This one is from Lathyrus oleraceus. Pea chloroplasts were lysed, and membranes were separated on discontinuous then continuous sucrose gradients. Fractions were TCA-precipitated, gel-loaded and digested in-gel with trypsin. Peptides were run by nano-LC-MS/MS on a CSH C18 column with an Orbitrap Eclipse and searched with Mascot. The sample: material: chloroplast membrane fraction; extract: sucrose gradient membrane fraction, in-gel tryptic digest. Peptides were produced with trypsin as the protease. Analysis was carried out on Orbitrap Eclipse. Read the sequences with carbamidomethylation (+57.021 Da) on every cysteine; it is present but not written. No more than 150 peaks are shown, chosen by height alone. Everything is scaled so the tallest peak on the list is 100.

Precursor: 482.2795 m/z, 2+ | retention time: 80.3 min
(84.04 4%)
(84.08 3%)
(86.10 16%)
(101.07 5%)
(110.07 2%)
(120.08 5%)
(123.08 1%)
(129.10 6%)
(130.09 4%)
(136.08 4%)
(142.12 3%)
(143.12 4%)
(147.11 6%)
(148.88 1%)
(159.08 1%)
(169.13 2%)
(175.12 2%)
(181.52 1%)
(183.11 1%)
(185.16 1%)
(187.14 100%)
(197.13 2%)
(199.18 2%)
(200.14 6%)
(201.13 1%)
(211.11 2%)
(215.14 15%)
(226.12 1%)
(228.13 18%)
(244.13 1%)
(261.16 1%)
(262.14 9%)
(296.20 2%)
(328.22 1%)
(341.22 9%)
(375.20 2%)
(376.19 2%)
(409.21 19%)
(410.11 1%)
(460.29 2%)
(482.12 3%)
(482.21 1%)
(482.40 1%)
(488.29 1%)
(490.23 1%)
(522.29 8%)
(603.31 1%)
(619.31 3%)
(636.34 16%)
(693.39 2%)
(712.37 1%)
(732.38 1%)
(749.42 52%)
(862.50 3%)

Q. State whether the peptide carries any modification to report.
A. No modification to report.

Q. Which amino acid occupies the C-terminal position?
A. Lysine, K.

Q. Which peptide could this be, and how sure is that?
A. TLLNIFDK
Estimated confidence: 0.99

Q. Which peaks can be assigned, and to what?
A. 84.08 [imm(K-NH3)] | 86.10 [imm(L/I)] | 120.08 [imm(F)] | 129.10 [y1-H2O] | 130.09 [y1-NH3] | 147.11 [y1] | 187.14 [a2] | 197.13 [b2-H2O] | 200.14 [int LN-CO] | 215.14 [b2] | 228.13 [int LN] | 244.13 [y2-H2O] | 262.14 [y2] | 328.22 [b3] | 341.22 [int LLN] | 375.20 [int NIF] | 376.19 [int IFD] | 409.21 [y3] | 488.29 [int LNIF] | 490.23 [int NIFD] | 522.29 [y4] | 619.31 [y5-NH3] | 636.34 [y5] | 749.42 [y6] | 862.50 [y7]

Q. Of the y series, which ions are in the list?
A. y1, y2, y3, y4, y5, y6 and y7.

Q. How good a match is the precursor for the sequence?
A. Since the calculated m/z is 482.2791, the error works out to +0.8 ppm.

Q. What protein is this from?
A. Gamma carbonic anhydrase 2 (KIW84_050530, A0A9D4WJY9, Pisum sativum), residues 44 to 51.

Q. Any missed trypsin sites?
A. No.